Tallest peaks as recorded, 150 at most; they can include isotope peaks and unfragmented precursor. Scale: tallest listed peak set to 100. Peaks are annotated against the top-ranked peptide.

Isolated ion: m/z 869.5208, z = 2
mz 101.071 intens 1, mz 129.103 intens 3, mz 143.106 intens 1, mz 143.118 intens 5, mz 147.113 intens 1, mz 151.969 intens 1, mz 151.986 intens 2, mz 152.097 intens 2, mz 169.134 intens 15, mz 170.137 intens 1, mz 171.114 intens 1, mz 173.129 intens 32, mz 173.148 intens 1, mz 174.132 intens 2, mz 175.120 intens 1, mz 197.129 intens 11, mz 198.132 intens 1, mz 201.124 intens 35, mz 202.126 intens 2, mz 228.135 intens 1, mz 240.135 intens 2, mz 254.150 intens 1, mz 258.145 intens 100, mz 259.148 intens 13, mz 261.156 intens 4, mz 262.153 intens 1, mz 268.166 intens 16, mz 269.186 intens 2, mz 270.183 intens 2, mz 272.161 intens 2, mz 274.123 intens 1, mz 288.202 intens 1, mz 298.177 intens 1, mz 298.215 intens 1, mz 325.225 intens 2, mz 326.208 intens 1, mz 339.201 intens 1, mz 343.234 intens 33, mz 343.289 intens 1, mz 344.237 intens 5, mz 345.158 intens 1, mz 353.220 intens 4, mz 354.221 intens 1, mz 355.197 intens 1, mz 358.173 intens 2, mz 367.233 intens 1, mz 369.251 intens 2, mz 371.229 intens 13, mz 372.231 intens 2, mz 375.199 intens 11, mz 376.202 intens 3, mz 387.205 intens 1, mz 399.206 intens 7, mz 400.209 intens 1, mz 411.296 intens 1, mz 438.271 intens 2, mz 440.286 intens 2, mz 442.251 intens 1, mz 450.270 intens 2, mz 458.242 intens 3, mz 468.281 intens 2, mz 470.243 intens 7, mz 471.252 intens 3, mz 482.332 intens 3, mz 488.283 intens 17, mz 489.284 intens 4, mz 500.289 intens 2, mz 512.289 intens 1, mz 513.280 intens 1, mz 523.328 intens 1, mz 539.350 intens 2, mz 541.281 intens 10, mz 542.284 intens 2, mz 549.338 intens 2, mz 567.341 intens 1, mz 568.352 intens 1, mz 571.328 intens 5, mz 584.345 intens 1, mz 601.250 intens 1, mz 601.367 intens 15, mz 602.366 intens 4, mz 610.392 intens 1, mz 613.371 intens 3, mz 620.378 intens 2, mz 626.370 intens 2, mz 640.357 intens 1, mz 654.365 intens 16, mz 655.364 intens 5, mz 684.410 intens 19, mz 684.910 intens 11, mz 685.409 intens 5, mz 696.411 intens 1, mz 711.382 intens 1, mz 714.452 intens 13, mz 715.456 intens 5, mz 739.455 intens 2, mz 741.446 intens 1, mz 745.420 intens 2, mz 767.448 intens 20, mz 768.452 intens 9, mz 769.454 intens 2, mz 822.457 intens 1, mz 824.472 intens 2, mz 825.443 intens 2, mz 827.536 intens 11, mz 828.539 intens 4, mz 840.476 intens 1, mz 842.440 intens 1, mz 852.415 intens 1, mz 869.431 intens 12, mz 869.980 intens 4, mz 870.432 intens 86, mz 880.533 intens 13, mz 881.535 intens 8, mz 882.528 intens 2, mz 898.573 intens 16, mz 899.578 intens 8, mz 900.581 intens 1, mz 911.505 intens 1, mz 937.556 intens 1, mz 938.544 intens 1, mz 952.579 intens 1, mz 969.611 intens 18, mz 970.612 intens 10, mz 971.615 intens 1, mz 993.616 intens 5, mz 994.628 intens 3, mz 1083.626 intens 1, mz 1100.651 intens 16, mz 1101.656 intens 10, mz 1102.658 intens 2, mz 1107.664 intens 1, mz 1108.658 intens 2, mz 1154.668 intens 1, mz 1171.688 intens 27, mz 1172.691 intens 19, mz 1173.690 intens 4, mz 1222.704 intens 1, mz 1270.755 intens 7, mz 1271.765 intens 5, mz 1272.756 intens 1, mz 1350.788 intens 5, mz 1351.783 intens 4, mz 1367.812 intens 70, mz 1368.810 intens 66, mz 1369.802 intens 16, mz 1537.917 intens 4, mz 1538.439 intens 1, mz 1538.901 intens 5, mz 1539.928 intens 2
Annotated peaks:
147.113 → y1 +K
261.156 → y2 +N
375.199 → y3 +N
488.283 → y4 +L
601.367 → y5 +I
714.452 → y6 +L
827.536 → y7 +L
898.573 → y8 +A
969.611 → y9 +A
1100.651 → y10 +M
1171.688 → y11 +A
1270.755 → y12 +V
1367.812 → y13 +P
684.410 → y13²⁺
1537.917 → y15 +GL
201.124 → b2 +TV
258.145 → b3 +G
371.229 → b4 +L
468.281 → b5 +P
911.505 → b10
129.103 → y1-H2O
358.173 → y3-NH3
471.252 → y4-NH3
584.345 → y5-NH3
952.579 → y9-NH3
1083.626 → y10-NH3
1154.668 → y11-NH3
1350.788 → y13-NH3
240.135 → b3-H2O
353.220 → b4-H2O
450.270 → b5-H2O
549.338 → b6-H2O
620.378 → b7-H2O
822.457 → b9-H2O
173.129 → a2
343.234 → a4
440.286 → a5
143.118 → internal GL-CO
169.134 → internal PV-CO
171.114 → internal GL
197.129 → internal PV
228.135 → internal LN
268.166 → internal GLP
270.183 → internal VGL
274.123 → internal AMA
298.215 → internal ALL
345.158 → internal AMAA
367.233 → internal VGLP
369.251 → internal AALL
387.205 → internal MAAL
399.206 → internal PVAM
411.296 → internal ALLI
470.243 → internal PVAMA
541.281 → internal PVAMAA
170.137 → internal PV-CO iso1
174.132 → a2 iso1
198.132 → internal PV iso1
202.126 → b2 iso1
259.148 → b3 iso1
344.237 → a4 iso1
354.221 → b4-H2O iso1
372.231 → b4 iso1
376.202 → y3 iso1
400.209 → internal PVAM iso1
489.284 → y4 iso1
542.284 → internal PVAMAA iso1
602.366 → y5 iso1
684.910 → y13²⁺ iso1
685.409 → y13²⁺ iso2
715.456 → y6 iso1
828.539 → y7 iso1
899.578 → y8 iso1
900.581 → y8 iso2
970.612 → y9 iso1
971.615 → y9 iso2
1101.656 → y10 iso1
1102.658 → y10 iso2
1172.691 → y11 iso1
1173.690 → y11 iso2
1271.765 → y12 iso1
1351.783 → y13-NH3 iso1
1368.810 → y13 iso1
Leading candidate: TVGLPVAMAALLILNNK
Chance of being right: 99%
Also possible: none in contention
Mods: none
Chemical formula: C79H140N20O21S
Monoisotopic mass: 1737.0223 Da
Matched intensity: 73%
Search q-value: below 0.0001
Protein: Saccharopine dehydrogenase (NADP(+), L-lysine-forming) (Celly_0913, F0RDJ7)
Observed mass: 1737.027 Da
Order not fixed by the main ion series: T1-V2

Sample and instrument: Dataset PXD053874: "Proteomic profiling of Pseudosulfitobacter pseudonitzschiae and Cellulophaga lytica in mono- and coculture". The study's record names Cellulophaga lytica and Pseudosulfitobacter pseudonitzschiae. Experimental condition: material: cells from agar colonies; medium: RMAR agar (1.2% agar). The peptides come from proteins digested with trypsin. Fragmentation: HCD; instrument: Orbitrap Exploris 480.